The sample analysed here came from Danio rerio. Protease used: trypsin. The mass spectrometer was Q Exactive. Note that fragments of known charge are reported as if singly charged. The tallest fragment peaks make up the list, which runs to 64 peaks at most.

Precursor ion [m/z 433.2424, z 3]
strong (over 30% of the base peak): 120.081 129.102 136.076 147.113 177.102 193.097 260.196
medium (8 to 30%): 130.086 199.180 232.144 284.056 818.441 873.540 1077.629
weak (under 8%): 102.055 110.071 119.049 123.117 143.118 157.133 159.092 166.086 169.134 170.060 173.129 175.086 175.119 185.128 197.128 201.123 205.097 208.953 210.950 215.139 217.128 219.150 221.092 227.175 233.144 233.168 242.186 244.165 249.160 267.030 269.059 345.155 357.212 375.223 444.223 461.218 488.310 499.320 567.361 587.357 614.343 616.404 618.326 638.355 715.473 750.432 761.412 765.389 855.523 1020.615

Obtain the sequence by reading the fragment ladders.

The 3+ precursor at m/z 433.2424 corresponds to a neutral mass of 1296.705 Da.

The y ladder begins at 19.018 (water plus a proton) and is read from the C-terminus:
y1 147.113: +128.095 = K
y2 260.196: +113.083 = L/I
y3 375.223: +115.027 = D
y4 488.310: +113.087 = L/I
y5 616.404: +128.094 = K
y6 715.473: +99.069 = V
y8 873.540: +158.067 = a gap that fits A + S, or G + T (order open)
y9 1020.615: +147.075 = F
y10 1077.629: +57.014 = G
From the final y ion to the full peptide (MH+): 220.08 = a gap that fits G + Y (order open)

What the steps support is <220.08>GF<158.067>VKLDLK; they leave the rest open. Leu and Ile weigh the same, so both are written L.

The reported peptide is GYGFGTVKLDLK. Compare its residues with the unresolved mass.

GY accounts for the 220.08 gap (calc. 220.085).
GT accounts for the 158.067 gap (calc. 158.069).
The peptide's calculated mass is 1296.708 Da.

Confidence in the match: very strong
Fragment matches: Imm-F (120.081), y1-H2O (129.102), y1-NH3 (130.086), Imm-Y (136.076), y1 (147.113), internal TV-CO (173.129), internal GF-CO (177.102), a2 (193.097), internal TV (201.123), internal GF (205.097), b2 (221.092), y2-H2O (242.186), y2 (260.196), y3-H2O (357.212), y3 (375.223), y4 (488.310), y5 (616.404), y6 (715.473), y8-H2O (855.523), y8 (873.540), y9 (1020.615), y10 (1077.629)